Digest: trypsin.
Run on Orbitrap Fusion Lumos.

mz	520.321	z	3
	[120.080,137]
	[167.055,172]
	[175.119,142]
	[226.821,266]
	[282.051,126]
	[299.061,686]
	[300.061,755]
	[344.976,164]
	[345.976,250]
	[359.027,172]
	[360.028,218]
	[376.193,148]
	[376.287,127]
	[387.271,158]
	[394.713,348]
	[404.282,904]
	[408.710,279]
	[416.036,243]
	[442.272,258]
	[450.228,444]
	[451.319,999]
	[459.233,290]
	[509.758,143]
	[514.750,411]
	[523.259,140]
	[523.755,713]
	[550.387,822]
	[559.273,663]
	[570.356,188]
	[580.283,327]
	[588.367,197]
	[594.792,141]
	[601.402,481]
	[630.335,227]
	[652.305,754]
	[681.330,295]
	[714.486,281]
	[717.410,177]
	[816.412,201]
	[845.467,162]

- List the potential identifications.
  [+304.2071]-VPSEQLTLLVR, 0.99

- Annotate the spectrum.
  * 175.119 = y1
* 376.287 = a1
* 387.271 = y3
* 404.282 = b1
* 570.356 = b3-H2O
* 588.367 = b3
* 601.402 = y5
* 714.486 = y6
* 717.410 = b4
* 845.467 = b5

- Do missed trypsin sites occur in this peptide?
  No.

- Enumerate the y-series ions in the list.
  y1, y3, y5 and y6.